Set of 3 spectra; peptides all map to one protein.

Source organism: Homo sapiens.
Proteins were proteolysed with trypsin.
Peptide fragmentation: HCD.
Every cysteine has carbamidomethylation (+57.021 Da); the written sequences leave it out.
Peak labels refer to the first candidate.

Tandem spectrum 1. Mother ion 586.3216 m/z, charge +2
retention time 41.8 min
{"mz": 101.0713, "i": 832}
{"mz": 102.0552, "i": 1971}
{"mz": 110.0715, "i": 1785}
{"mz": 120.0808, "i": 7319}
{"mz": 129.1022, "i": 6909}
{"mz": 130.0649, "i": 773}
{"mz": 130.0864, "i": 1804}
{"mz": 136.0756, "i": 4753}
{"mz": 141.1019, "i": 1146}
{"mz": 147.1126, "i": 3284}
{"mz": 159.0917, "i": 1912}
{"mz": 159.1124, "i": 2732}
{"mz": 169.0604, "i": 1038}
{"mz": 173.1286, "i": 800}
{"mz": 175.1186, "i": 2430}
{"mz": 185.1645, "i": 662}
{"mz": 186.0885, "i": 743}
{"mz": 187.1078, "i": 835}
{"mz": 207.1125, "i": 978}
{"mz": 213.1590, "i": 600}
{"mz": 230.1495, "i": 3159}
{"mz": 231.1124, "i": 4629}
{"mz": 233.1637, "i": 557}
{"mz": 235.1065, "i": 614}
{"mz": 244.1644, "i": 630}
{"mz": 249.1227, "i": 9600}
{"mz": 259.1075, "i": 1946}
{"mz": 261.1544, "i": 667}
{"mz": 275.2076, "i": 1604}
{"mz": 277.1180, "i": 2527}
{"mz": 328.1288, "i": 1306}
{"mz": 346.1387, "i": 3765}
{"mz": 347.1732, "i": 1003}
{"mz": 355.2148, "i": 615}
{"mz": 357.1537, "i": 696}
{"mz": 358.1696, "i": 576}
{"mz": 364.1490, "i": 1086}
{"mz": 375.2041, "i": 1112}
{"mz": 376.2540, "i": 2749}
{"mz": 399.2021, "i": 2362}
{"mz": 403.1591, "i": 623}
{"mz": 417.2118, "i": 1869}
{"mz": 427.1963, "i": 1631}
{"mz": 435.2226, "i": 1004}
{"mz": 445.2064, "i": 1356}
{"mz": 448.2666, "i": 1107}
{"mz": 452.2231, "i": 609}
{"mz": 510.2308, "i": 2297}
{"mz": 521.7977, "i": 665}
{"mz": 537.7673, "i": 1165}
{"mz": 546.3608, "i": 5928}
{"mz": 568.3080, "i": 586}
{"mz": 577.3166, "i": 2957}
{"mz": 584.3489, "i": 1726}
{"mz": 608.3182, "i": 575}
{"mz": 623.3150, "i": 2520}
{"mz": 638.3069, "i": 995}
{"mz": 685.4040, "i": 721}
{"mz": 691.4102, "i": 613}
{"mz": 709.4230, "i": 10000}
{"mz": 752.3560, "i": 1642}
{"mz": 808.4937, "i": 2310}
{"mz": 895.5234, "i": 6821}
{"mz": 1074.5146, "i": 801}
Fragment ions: 147.1126 y1+ +K, 275.2076 y2+ +K, 376.2540 y3+ +T, 546.3608 y5+ +GI, 709.4230 y6+ +Y, 355.2148 y6++, 808.4937 y7+ +V, 895.5234 y8+ +S, 448.2666 y8++, 521.7977 y9++ +F, 277.1180 b2+ +EF, 364.1490 b3+ +S, 129.1022 y1-H2O+, 130.0864 y1-NH3+, 691.4102 y6-H2O+, 259.1075 b2-H2O+, 346.1387 b3-H2O+, 445.2064 b4-H2O+, 102.0552 a1+, 249.1227 a2+, 577.3166 precursor-H2O++, 159.1124 int. SV-CO, 187.1078 int. SV, 207.1125 int. FS-CO, 230.1495 int. TK, 235.1065 int. FS, 435.2226 int. YGIT, 120.0808 Imm-F, 136.0756 Imm-Y
First choice: EFSVYGITKK
Certainty: 0.99
Alternative assignments: none

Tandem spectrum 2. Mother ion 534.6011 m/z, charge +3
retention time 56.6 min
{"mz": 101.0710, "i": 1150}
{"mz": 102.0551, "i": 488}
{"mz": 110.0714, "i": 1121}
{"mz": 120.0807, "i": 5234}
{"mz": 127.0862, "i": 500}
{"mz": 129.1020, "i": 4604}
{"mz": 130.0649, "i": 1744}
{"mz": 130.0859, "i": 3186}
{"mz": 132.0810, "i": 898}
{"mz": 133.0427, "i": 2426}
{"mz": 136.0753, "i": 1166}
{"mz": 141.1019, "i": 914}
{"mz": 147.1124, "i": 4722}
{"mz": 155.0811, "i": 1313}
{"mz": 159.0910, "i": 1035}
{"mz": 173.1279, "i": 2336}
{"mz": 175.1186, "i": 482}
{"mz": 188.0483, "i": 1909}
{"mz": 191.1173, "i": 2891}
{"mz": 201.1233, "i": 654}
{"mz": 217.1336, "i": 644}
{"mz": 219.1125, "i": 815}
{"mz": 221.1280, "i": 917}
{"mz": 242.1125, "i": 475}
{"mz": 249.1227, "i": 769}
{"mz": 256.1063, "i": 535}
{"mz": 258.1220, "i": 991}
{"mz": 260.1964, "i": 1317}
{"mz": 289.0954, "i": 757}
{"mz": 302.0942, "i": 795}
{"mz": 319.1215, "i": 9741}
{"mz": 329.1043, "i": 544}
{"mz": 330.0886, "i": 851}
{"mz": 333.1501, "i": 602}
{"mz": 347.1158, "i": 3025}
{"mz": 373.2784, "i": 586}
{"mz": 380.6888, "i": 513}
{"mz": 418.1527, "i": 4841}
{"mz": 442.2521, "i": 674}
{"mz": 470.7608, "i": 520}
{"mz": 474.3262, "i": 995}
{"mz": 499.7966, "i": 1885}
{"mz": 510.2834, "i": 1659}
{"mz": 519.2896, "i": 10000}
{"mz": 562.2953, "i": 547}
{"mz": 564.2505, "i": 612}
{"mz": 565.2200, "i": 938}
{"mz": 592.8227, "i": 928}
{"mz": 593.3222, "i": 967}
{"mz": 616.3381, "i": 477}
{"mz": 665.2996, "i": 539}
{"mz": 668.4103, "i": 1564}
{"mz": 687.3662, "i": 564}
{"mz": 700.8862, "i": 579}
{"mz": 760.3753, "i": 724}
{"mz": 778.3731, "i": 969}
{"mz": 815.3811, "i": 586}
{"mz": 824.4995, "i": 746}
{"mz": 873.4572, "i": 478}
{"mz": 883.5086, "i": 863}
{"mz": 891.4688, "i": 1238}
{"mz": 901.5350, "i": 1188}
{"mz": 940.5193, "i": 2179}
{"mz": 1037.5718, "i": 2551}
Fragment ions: 147.1124 y1+ +K, 260.1964 y2+ +I, 373.2784 y3+ +L, 474.3262 y4+ +T, 668.4103 y6+ +GH, 442.2521 y8++ +SQ, 940.5193 y9+ +G, 470.7608 y9++, 1037.5718 y10+ +P, 519.2896 y10++, 592.8227 y11++ +F, 347.1158 b2+ +CW, 418.1527 b3+ +A, 565.2200 b4+ +F, 129.1020 y1-H2O+, 130.0859 y1-NH3+, 510.2834 y10-H2O++, 329.1043 b2-H2O+, 133.0427 a1+, 319.1215 a2+, 127.0862 int. PG-CO, 155.0811 int. PG, 191.1173 int. AF-CO, 219.1125 int. AF, 242.1125 int. PGS, 258.1220 int. WA, 564.2505 int. PGSQGH, 101.0710 Imm-Q, 110.0714 Imm-H, 120.0807 Imm-F, 159.0910 Imm-W, 593.3222 y11++ iso1
First choice: CWAFPGSQGHTLIK
Certainty: 0.99
Alternative assignments: none

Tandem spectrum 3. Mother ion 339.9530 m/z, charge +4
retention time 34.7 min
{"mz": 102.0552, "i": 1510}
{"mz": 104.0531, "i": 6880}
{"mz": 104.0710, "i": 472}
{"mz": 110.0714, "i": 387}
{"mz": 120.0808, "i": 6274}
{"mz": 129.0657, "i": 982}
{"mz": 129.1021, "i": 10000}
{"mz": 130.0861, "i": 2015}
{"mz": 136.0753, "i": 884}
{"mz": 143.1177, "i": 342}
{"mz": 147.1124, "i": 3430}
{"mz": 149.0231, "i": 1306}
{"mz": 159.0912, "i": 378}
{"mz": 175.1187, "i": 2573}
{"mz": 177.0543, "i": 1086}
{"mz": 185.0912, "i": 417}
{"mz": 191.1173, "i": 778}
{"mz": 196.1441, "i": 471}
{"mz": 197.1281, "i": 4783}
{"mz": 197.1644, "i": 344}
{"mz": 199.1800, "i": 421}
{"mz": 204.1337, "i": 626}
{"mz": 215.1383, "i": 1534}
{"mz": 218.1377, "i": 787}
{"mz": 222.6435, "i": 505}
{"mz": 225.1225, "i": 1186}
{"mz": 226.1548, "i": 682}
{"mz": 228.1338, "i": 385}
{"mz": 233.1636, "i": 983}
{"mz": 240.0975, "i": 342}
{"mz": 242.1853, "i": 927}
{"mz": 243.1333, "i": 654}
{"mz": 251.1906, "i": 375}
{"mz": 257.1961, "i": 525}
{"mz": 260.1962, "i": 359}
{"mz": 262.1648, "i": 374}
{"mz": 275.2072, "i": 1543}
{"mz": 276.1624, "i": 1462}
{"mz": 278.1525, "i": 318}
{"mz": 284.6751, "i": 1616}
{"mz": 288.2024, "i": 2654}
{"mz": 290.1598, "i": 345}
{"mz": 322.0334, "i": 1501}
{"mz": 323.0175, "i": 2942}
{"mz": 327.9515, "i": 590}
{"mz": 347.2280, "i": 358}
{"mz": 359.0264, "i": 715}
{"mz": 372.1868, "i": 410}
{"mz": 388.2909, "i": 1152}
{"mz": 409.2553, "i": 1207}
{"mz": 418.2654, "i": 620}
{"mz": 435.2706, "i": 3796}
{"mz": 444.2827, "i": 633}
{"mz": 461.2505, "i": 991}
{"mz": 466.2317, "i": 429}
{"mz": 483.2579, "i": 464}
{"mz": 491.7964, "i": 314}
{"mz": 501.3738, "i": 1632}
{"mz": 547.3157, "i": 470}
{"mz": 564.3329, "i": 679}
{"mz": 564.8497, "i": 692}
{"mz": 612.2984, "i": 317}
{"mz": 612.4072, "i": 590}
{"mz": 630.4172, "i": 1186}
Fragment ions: 147.1124 y1+ +K, 275.2072 y2+ +K, 388.2909 y3+ +L, 501.3738 y4+ +L, 251.1906 y4++, 630.4172 y5+ +E, 564.8497 y9++, 409.2553 y10+++ +P, 129.1021 y1-H2O+, 130.0861 y1-NH3+, 257.1961 y2-H2O+, 612.4072 y5-H2O+, 491.7964 y8-H2O++, 483.2579 int. PKEQ, 102.0552 Imm-E, 104.0531 Imm-M
First choice: MPKEQLELLKK
Certainty: 0.99
Alternative assignments: none

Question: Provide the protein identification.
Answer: SUN domain-containing protein 3 (SUN3, Q8TAQ9).

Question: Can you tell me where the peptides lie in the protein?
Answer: MPKEQLELLKK (101-111), CWAFPGSQGHTLIK (239-252), EFSVYGITKK (283-292).

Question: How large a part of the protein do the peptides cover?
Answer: 35 of 357 residues, which is 10%.